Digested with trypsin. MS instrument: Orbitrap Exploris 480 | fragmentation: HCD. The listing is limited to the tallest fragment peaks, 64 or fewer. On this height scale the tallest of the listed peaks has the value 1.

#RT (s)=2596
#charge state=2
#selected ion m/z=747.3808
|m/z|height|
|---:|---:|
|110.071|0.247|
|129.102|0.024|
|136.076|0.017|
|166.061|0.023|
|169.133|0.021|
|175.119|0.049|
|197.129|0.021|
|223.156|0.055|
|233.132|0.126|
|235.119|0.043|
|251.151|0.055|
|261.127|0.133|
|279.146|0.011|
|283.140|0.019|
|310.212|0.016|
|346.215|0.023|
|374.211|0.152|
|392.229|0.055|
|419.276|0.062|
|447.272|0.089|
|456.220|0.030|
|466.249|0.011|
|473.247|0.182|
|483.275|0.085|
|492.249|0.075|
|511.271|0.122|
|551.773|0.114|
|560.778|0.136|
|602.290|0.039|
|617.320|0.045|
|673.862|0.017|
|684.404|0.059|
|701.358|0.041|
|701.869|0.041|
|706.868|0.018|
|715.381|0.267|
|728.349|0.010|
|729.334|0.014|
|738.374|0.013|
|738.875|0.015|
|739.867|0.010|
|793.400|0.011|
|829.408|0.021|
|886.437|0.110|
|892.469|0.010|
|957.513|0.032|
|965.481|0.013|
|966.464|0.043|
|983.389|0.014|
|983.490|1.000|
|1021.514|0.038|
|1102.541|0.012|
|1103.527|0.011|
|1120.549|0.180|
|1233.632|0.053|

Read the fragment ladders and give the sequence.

Neutral mass 1492.747 Da (precursor m/z 747.3808, 2+).

y series | from C-terminus | start H2O + H+ (19.018):
y1 175.119: +156.101 = R
y(n) 473.247: +298.128 = an open gap
y(n) 602.290: +129.043 = E
y(n) 701.358: +99.068 = V
y(n) 829.408: +128.050 = Q
y(n) 886.437: +57.029 = G
y(n) 983.490: +97.053 = P
y(n) 1120.549: +137.059 = H
y(n) 1233.632: +113.083 = L/I
Difference between MH+ and the last y ion: 260.12 = a gap that could be L/I + M(+15.99), or P + Y

b-ion series, N-terminus onward, starting at 1.007 (a proton):
b2 261.127: +260.120 = a gap that could be L/I + M(+15.99), or P + Y
b3 374.211: +113.084 = L/I
b4 511.271: +137.060 = H
b(n) 793.400: +282.129 = an open gap
b(n) 892.469: +99.069 = V
b(n) 1021.514: +129.045 = E

From these steps alone: [gap 260.120]LHPGQVE[gap 298.128]R. L = Leu or Ile.

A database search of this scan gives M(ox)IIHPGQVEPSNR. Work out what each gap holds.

- M(ox)I: calculated 260.119, observed 260.120
- PSN: calculated 298.128, observed 298.128
Peptide mass: 1492.746 Da (calculated).

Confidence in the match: 99%
Fragment ions:
immonium H 110.071
y1 175.119
b2-CH4SO 197.129
internal IH-CO 223.156
a2 233.132
internal HP 235.119
internal IH 251.151
b2 261.127
internal PGQ 283.140
b3-CH4SO 310.212
a3 346.215
b3 374.211
b4-CH4SO 447.272
y4-NH3 456.220
y4 473.247
a4 483.275
y9^2 492.249
b4 511.271
y10-H2O^2 551.773
y10^2 560.778
y5 602.290
y11^2 617.320
y12^2 673.862
y6 701.358
precursor-CH4SO^2 715.381
precursor-H2O^2 738.374
precursor-H2O^2 M+1 738.875
b7 793.400
y7 829.408
y8 886.437
b8 892.469
b9-CH4SO 957.513
y9-H2O 965.481
y9-NH3 966.464
y9 983.490
b9 1021.514
y10-H2O 1102.541
y10-NH3 1103.527
y10 1120.549
y11 1233.632